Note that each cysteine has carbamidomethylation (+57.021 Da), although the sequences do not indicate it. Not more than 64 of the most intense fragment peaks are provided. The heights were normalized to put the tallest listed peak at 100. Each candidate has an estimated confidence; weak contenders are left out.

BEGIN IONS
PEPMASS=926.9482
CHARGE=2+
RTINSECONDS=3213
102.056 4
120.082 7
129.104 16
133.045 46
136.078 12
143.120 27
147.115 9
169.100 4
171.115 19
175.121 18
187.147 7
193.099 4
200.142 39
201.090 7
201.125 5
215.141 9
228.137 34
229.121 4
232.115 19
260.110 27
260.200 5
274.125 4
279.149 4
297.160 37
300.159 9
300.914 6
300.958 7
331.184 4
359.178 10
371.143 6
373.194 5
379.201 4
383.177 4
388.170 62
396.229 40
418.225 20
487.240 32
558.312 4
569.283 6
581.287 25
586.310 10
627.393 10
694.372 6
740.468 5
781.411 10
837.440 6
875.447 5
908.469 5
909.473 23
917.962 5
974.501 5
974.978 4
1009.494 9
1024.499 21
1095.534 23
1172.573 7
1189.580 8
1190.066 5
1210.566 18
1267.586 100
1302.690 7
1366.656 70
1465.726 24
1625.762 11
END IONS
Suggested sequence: NLCVVGDADQSIYGWR
Estimated probability: 99%
PTMs: only the fixed ones
Molecular formula: C80H121N23O26S
Monoisotopic mass: 1851.8574 Da
Mass error: +13.2 ppm
Matched intensity: 69%
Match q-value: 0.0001
Precursor neutral mass: 1851.882 Da
Stretches of unproven order: N1-L2, G14-W15
Interpreted peaks:
133.045  Imm-C(cam)
136.078  Imm-Y
175.121  y1
200.142  a2
201.125  internal SI
228.137  b2
232.115  internal CV-CO
260.110  internal CV
274.125  internal LC
359.178  internal CVV
371.143  b3-NH3
373.194  internal LCV
388.170  b3
418.225  y3
487.240  b4
558.312  a5
569.283  b5-NH3
581.287  y4
586.310  b5
694.372  y5
781.411  y6
909.473  y7
1024.499  y8
1095.534  y9
1210.566  y10
1267.586  y11
1366.656  y12
1465.726  y13
1625.762  y14

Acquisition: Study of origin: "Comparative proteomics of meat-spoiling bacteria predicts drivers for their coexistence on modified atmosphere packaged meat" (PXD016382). Recorded for this sample: material: bacterial cells; medium: meat simulation medium; time: exponential growth phase. The proteins had been digested by trypsin. Which instrument and fragmentation? Q Exactive HF-X and HCD.